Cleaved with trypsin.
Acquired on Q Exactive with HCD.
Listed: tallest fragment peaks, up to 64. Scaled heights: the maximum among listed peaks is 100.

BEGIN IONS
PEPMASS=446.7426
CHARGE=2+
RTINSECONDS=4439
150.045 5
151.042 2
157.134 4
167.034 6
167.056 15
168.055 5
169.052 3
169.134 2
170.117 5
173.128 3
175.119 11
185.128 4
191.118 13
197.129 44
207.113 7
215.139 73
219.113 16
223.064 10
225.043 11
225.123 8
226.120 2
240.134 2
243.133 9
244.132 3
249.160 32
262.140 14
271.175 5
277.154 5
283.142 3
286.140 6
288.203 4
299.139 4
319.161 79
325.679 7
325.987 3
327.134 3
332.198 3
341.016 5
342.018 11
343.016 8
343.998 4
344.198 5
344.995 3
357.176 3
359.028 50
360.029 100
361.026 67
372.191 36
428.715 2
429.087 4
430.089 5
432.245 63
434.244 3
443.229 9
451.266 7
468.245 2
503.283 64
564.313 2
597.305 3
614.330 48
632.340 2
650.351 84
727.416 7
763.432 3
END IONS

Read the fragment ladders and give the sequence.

Neutral mass 891.471 Da (precursor m/z 446.7426, 2+).

We read the y series from the C-terminus, starting from water plus a proton (19.018):
y2 262.140: +243.122 = possibly D + K, or R + S
y3 319.161: +57.021 = G
y4 432.245: +113.084 = L/I
y5 503.283: +71.038 = A
y6 650.351: +147.068 = F
y7 763.432: +113.081 = L/I
Remaining mass between the last y ion and MH+: 129.05 = E

Partial sequence: ELFALG(243.122 Da). L = Leu or Ile.

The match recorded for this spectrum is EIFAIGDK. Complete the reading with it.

The gap of 243.122 is DK, calculated 243.122.
Calculated mass 891.470 Da; observed 891.471 Da.

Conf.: 99%
Fragment ions: 650.351 (y6), 319.161 (y3), 215.139 (a2), 503.283 (y5), 432.245 (y4), 372.191 (b3-18), 219.113 (internal FA), 262.140 (y2), 191.118 (internal FA-28), 243.133 (b2), 443.229 (b4-18), 225.123 (b2-18), 325.679 (y6^2), 286.140 (internal IGD), 185.128 (internal AI), 157.134 (internal AI-28), 357.176 (internal AIGD), 332.198 (internal IFA), 763.432 (y7), 244.132 (y2-18), 632.340 (y6-18)